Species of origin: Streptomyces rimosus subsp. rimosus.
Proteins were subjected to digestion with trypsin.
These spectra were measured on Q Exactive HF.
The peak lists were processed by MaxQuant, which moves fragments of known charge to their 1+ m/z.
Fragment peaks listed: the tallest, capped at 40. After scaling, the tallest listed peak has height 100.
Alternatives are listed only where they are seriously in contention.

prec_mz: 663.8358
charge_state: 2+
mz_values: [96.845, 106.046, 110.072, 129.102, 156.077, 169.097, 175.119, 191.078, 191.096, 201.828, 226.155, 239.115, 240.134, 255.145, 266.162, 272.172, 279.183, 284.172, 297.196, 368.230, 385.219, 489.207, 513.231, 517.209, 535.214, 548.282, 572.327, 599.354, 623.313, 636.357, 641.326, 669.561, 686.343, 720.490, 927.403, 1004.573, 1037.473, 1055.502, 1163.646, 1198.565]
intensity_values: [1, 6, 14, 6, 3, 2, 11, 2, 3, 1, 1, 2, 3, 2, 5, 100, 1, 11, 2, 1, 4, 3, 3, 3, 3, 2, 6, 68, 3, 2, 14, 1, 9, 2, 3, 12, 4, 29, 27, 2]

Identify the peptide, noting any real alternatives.
KPAAASDPTTDPR, very high

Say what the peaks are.
169.10 [internal-PA] | 175.12 [y1] | 226.16 [b2] | 240.13 [internal-PAA] | 255.15 [y2-NH3] | 272.17 [y2] | 279.18 [b3-H2O] | 297.20 [b3] | 368.23 [b4] | 513.23 [internal-PAAASD] | 623.31 [b7-H2O] | 641.33 [b7] | 686.34 [y6] | 1055.50 [b11] | 1198.57 [y12]

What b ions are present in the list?
b2, b3, b4, b7 and b11.

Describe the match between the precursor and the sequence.
The calculated m/z equals 663.8360; accordingly, the error equals -0.4 ppm.

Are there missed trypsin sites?
There are none.